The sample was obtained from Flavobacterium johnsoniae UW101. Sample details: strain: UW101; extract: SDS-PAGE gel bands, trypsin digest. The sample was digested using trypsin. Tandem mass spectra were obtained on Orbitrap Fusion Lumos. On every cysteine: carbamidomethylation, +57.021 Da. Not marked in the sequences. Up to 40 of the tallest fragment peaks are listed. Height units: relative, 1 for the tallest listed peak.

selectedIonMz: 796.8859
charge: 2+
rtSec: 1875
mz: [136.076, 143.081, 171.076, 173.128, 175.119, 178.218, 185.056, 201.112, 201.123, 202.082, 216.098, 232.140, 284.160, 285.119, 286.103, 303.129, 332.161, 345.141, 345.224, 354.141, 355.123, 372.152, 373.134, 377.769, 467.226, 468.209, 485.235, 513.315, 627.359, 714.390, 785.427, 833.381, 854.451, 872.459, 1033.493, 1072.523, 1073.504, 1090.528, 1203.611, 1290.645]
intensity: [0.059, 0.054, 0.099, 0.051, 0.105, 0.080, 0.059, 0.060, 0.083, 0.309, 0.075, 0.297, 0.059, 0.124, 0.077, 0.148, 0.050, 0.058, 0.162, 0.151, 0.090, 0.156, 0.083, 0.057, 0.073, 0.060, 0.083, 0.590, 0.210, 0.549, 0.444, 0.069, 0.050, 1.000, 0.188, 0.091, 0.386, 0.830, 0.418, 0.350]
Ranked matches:
1) SNTSLW[+31.9898]SASNPALGR 90%
Modified residues: dioxidation on W6
Formula: C66H105N21O25
Monoisotopic mass: 1591.7590 Da
Share of listed intensity explained: 85%
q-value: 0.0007
From protein: Uncharacterized protein (Fjoh_0601, A5FMD1)
Protein positions: 424-438
Observed mass: 1591.757 Da
Peaks accounted for: 175.119 y1 | 232.140 y2 | 345.224 y3 | 513.315 y5 | 627.359 y6 | 714.390 y7 | 785.427 y8 | 872.459 y9 | 1090.528 y10 | 1203.611 y11 | 1290.645 y12 | 202.082 b2 | 303.129 b3 | 854.451 y9-H2O | 1072.523 y10-H2O | 1073.504 y10-NH3 | 185.056 b2-NH3 | 285.119 b3-H2O | 286.103 b3-NH3 | 372.152 b4-H2O | 373.134 b4-NH3 | 485.235 b5-H2O | 173.128 int. SL-CO | 201.123 int. SL | 216.098 int. NT | 332.161 int. LW[+31.9898]